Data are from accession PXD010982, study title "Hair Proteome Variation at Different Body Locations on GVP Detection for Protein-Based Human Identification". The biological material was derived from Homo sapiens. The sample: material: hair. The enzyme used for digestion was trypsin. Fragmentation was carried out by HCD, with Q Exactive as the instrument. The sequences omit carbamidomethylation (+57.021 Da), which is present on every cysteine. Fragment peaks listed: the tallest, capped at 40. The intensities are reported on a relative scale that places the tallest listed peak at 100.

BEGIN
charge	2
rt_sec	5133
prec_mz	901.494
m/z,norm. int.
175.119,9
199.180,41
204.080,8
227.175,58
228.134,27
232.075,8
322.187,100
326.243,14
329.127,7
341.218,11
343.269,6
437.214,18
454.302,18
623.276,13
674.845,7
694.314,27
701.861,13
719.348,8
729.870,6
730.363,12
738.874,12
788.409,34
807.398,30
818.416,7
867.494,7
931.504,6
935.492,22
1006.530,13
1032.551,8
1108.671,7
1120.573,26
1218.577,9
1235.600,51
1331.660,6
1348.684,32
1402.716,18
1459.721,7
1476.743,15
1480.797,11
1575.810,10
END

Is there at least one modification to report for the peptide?
The answer is no.

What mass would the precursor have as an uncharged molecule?
Subtract 1.00728 from the m/z and multiply the result by 2: 1800.973 Da.

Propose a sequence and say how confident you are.
LIVQIDNAKLAADDFR (99%)

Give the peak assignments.
m/z 175.119: y_1
m/z 322.187: y_2
m/z 437.214: y_3
m/z 623.276: y_5
m/z 694.314: y_6
m/z 807.398: y_7
m/z 935.492: y_8
m/z 1006.530: y_9
m/z 1120.573: y_10
m/z 1235.600: y_11
m/z 1348.684: y_12
m/z 674.845: y_12++
m/z 1476.743: y_13
m/z 738.874: y_13++
m/z 1575.810: y_14
m/z 788.409: y_14++
m/z 227.175: b_2
m/z 326.243: b_3
m/z 454.302: b_4
m/z 867.494: b_8
m/z 1108.671: b_10
m/z 1480.797: b_14
m/z 1218.577: y_11-NH3
m/z 1331.660: y_12-NH3
m/z 1459.721: y_13-NH3
m/z 729.870: y_13-H2O++
m/z 730.363: y_13-NH3++
m/z 199.180: a_2
m/z 228.134: internal VQ
m/z 341.218: internal IVQ

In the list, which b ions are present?
b2, b3, b4, b8, b10 and b14.